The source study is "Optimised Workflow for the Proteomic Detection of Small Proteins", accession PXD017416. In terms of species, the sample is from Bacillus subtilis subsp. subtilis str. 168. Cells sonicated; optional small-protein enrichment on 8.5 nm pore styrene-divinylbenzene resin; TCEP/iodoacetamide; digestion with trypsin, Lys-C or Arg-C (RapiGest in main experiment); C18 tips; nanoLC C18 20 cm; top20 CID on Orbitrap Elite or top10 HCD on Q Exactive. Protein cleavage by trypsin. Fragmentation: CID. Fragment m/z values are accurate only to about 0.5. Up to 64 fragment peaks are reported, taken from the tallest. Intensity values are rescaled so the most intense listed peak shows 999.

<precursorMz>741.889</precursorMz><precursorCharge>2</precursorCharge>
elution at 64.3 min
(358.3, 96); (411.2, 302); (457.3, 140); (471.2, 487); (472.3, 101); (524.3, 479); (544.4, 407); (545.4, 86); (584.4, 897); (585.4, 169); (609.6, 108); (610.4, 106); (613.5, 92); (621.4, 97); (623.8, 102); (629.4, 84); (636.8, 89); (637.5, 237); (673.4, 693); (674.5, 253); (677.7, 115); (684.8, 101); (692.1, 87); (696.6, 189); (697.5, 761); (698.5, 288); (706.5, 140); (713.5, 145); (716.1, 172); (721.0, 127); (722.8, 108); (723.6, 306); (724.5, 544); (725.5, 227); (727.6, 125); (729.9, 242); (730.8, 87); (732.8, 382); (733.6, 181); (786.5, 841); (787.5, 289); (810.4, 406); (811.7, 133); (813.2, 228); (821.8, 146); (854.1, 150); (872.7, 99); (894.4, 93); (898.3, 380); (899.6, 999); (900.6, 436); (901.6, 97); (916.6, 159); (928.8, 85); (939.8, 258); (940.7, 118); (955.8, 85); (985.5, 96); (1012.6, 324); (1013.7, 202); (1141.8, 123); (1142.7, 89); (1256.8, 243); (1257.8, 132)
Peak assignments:
mz,ion
457.3,y3 +YFK
544.4,y4 +S
673.4,y5 +E
786.5,y6 +I
899.6,y7 +L
1012.6,y8 +L
1141.8,y9 +E
1256.8,y10 +D
471.2,b4
584.4,b5 +L
697.5,b6 +L
810.4,b7 +I
732.8,parent-H2O++
472.3,b4 13C
545.4,y4 13C
585.4,b5 13C
674.5,y5 13C
698.5,b6 13C
787.5,y6 13C
900.6,y7 13C
1013.7,y8 13C
1142.7,y9 13C
1257.8,y10 13C
ID: [Delta:H(2)C(2)]-LSDELLIESYFK
Match confidence: 90%
Modified residues: an acetaldehyde adduct on the N-terminus
Monoisotopic mass: 1481.7654 Da
Explained intensity: 56%
Species: Bacillus subtilis